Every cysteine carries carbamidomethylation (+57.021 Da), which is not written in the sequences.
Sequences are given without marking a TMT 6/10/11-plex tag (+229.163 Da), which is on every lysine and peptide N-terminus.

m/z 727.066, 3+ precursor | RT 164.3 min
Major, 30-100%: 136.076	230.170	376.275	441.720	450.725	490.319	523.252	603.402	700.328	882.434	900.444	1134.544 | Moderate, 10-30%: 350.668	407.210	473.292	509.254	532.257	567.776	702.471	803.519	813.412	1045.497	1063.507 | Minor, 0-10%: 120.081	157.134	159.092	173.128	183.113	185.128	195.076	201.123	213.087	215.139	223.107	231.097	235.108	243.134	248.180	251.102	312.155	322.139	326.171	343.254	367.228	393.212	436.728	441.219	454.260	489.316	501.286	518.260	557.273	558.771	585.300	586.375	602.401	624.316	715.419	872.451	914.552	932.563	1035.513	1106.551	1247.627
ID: HSMDLSYALETVLNK
Match probability: 99%
Modifications: only the fixed ones | Chemical formula: C91[13C]8H161N21[15N]2O29S | Theoretical neutral mass: 2178.1760 Da | Share of listed intensity explained: 91% | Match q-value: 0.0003 | Residues the ladder does not order: none
Annotation:
  136.076 immonium Y
  157.134 int(AL-CO)
  173.128 int(LS-CO)
  183.113 int(LS-H2O)
  185.128 int(AL)
  201.123 int(LS)
  213.087 int(ET-H2O)
  215.139 int(LE-CO)
  223.107 int(SY-CO)
  230.170 whole tag
  231.097 int(ET)
  235.108 int(YA)
  243.134 int(LE)
  251.102 int(SY)
  322.139 int(SYA)
  350.668 b4^2+
  367.228 b1
  376.275 y1
  407.210 b5^2+
  441.720 b6-H2O^2+
  450.725 b6^2+
  454.260 b2
  473.292 y2-NH3
  490.319 y2
  523.252 b7-H2O^2+
  532.257 b7^2+
  558.771 b8-H2O^2+
  567.776 b8^2+
  585.300 b3
  586.375 y3-NH3
  603.402 y3
  624.316 b9^2+
  700.328 b4
  702.471 y4
  803.519 y5
  813.412 b5
  872.451 a6
  882.434 b6-H2O
  900.444 b6
  914.552 y6-H2O
  932.563 y6
  1035.513 a7
  1045.497 b7-H2O
  1063.507 b7
  1106.551 a8
  1134.544 b8
  1247.627 b9

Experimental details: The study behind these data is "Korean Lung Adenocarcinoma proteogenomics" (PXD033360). Source species: Homo sapiens. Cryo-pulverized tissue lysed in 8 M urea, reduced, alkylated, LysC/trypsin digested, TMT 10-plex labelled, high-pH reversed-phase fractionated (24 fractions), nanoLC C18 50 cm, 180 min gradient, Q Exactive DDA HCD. Conditions of this sample: material: lung tissue; clinical group: never-smoker lung adenocarcinoma without EGFR or ALK alteration; extract: tryptic peptides, high-pH reversed-phase fraction, global proteome; fraction: 10. Cleavage enzyme: trypsin. Fragmentation by HCD; spectra measured on Q Exactive.